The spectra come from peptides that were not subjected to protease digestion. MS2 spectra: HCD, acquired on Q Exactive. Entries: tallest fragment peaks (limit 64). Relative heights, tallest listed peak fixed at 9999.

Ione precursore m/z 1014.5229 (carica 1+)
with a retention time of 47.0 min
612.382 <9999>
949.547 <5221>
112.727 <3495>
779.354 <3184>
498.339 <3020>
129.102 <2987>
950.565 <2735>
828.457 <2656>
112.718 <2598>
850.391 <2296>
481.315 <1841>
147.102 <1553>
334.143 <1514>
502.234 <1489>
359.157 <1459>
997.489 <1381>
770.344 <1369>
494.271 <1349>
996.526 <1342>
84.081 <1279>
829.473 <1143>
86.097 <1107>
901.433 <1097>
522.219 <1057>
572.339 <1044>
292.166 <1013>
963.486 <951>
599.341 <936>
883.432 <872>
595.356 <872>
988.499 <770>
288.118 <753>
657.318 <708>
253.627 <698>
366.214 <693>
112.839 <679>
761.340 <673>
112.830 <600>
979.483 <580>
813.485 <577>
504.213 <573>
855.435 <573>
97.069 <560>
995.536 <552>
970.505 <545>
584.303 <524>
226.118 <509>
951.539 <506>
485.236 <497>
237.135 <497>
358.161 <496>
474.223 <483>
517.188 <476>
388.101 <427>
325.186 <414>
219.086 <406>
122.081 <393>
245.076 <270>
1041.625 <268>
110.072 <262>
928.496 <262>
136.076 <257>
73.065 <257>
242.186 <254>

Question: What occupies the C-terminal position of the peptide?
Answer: L/I, that is, leucine or isoleucine.

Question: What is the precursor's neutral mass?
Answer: 1013.516 Da, obtained as 1 × (m/z − 1.00728).

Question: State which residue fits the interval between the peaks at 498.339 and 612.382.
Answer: The spacing comes out at 114.043. That corresponds to asparagine (N), residue mass 114.043.

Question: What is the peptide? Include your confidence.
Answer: GETDNPRLL - 0.99

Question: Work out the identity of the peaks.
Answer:
ion	m/z
y5	612.382
y4	498.339
y7	828.457
y4-NH3	481.315
p-NH3	997.489
b7	770.344
L/I immonium	86.097
b8	883.432
y5-NH3	595.356
b3	288.118
a8	855.435
b5	517.188

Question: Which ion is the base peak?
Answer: The ion at m/z 612.382 is y5, corresponding to the last 5 residues (NPRLL), charge 1+.

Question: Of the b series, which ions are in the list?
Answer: b3, b5, b7 and b8.

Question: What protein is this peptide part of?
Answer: Proto-oncogene c-Rel (REL, Q04864), residues 507 to 515.